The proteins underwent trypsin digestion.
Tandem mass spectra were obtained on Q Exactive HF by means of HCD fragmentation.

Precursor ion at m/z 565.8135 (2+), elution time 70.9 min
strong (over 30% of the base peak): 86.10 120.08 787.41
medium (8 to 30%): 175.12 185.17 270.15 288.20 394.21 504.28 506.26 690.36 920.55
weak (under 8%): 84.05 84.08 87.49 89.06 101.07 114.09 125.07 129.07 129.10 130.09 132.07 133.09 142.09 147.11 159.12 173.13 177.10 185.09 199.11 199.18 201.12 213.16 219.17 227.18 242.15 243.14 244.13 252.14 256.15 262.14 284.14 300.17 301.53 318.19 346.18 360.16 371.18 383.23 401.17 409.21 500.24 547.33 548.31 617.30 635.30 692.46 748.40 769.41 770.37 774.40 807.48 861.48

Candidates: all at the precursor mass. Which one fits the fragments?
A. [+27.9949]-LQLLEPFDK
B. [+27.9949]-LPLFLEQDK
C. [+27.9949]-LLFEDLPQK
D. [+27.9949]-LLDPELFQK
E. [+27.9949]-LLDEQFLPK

A fits best.

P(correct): 0.90
Peak labels:
84.05	immonium E-H2O
84.08	immonium K-NH3
86.10	immonium L/I
101.07	immonium Q
114.09	a1
120.08	immonium F
129.10	y1-H2O
130.09	y1-NH3
142.09	b1
147.11	y1
199.18	int(LL-CO)
227.18	int(LL)
242.15	a2
243.14	int(LE)
244.13	y2-H2O
252.14	b2-H2O
262.14	y2
270.15	b2
360.16	int(PFD)
383.23	b3
409.21	y3
506.26	y4
617.30	y5-H2O
635.30	y5
748.40	y6
861.48	y7